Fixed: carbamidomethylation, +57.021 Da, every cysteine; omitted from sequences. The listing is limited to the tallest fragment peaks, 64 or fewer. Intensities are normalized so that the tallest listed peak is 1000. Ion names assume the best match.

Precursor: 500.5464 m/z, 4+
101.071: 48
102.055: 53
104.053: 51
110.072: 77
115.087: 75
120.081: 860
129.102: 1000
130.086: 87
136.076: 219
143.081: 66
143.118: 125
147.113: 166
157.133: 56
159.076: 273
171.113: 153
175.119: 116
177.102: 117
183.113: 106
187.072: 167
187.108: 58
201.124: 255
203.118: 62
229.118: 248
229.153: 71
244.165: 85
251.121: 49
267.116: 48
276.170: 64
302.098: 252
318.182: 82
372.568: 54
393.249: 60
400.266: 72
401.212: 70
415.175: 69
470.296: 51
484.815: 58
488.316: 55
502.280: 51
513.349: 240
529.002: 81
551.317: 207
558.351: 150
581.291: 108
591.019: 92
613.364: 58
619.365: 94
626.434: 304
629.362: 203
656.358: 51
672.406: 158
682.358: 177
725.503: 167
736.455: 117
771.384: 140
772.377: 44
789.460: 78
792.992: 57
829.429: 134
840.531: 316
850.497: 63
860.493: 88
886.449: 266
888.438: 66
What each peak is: 120.081 [Imm-F], 129.102 [y1-H2O], 130.086 [y1-NH3], 147.113 [y1], 159.076 [DA-CO internal], 187.072 [DA internal], 201.124 [a2], 229.118 [b2], 244.165 [y2], 276.170 [FK internal], 302.098 [DAD internal], 372.568 [y9 3+], 400.266 [y3], 470.296 [DLKL internal], 484.815 [y8 2+], 513.349 [y4], 529.002 [y13 3+], 558.351 [y9 2+], 591.019 [y15 3+], 626.434 [y5], 629.362 [y16 3+], 656.358 [b6], 672.406 [y11 2+], 725.503 [y6], 736.455 [y12 2+], 792.992 [y13 2+], 840.531 [y7]
Assignment: IDADLKLDFKDVLLRPK, 0.99
Modified residues: none
Chemical formula: C92H155N23O26
Monoisotopic mass: 1998.1514 Da
Share of listed intensity explained: 62%
Bond coverage: 14 of 16
Protein match: GMP reductase 1 (GMPR, P36959)
Observed mass: 1998.156 Da
Stretches of unproven order: A3-D4, L7-D8

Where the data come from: Species: Homo sapiens. Conditions of this sample: strain: primary erythroid progenitor (CFU-E) cells; material: whole cell lysate; clinical group: healthy donor; treatment: unstimulated, growth factor deprived; method: label-free LC-MS/MS, Q Exactive. Digestion enzyme: trypsin. The experiment used HCD for fragmentation.